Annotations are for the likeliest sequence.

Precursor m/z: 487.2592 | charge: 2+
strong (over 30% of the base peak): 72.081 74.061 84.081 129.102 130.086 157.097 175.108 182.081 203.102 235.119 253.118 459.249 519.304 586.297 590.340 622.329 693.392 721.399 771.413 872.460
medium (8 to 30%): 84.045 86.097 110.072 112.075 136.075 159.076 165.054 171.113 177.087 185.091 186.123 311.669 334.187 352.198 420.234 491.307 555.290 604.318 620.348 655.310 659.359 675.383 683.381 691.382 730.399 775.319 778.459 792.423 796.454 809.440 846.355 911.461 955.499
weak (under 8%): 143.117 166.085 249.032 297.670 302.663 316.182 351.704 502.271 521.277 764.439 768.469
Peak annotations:
y1: 182.081
y2: 253.118
y5: 586.297
y7: 771.413
y8: 872.460
b2: 203.102
b6: 622.329
b6(2+): 311.669
b7: 721.399
b2-H2O: 185.091
b6-H2O: 604.318
b6-H2O(2+): 302.663
b7-H2O(2+): 352.198
a1: 74.061
a2: 175.108
VA-CO internal: 143.117
TG internal: 159.076
VA internal: 171.113
GK internal: 186.123
PH internal: 235.119
PHV internal: 334.187
GKPH internal: 420.234
imm. V: 72.081
imm. K-NH3: 84.081
imm. H: 110.072
imm. Y: 136.075
Suggested sequence: TTGKPHVAY
Est. probability: 99%
PTMs: none | Formula: C44H68N12O13 | Calculated monoisotopic mass: 972.5029 Da | Mass error: +1.0 ppm | Cleavages seen: 6 of 8 | Protein: Tyrosine--tRNA ligase, cytoplasmic (YARS1, P54577) | Position in protein: 44-52 | Measured neutral mass: 972.504 Da

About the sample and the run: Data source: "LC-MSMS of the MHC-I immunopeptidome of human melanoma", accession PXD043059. organism=Homo sapiens. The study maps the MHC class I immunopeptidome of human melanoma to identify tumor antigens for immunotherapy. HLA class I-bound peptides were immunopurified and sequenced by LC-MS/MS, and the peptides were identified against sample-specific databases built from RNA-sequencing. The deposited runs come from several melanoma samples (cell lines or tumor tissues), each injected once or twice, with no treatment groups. Experimental condition: extract: MHC class I immunoprecipitated peptides. No protease was used to prepare these peptides. Acquisition was done on orbitrap.